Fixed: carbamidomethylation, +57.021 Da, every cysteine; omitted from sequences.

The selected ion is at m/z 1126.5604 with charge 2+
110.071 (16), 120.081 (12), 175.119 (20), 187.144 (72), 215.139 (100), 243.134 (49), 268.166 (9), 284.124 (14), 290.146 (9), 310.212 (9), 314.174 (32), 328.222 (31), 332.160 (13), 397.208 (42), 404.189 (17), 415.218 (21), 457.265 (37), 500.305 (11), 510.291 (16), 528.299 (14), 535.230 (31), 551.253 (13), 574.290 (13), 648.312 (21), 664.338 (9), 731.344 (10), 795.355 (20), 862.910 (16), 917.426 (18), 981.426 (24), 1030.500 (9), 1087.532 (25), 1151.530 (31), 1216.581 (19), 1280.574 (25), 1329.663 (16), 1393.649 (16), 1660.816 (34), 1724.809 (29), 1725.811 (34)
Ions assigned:
ion	m/z
y(1)	175.12
y(2)	290.15
y(3)	404.19
y(4)	535.23
y(5)	648.31
y(6)	795.36
y(7)	981.43
y(9)	1151.53
y(10)	1280.57
y(11)	1393.65
y(14)	1724.81
y(14)^2+	862.91
b(2)	215.14
b(3)	328.22
b(4)	457.27
b(5)	528.30
y(6)-64	731.34
y(7)-64	917.43
y(9)-64	1087.53
y(10)-64	1216.58
y(11)-64	1329.66
y(14)-64	1660.82
b(3)-18	310.21
b(5)-18	510.29
a(2)	187.14
a(5)	500.31
int(IE)	243.13
int(PSF)	332.16
int(PSFLE)	574.29
F immonium	120.08
y(14) iso1	1725.81
Candidate peptides:
- TIIEAPSFLEGLWM[Oxidation]IMNDR: confident
Modified residues: oxidation on M14
Molecular formula: C101H158N24O30S2
Bonds covered: 14 of 18
Observed mass: 2251.106 Da
Residues the ladder does not order: T1-I2, P6-F8, G11-L12

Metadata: Origin (species): Homo sapiens. Conditions of this sample: material: ejaculated spermatozoa. Cleavage enzyme: trypsin. Frag. method: HCD.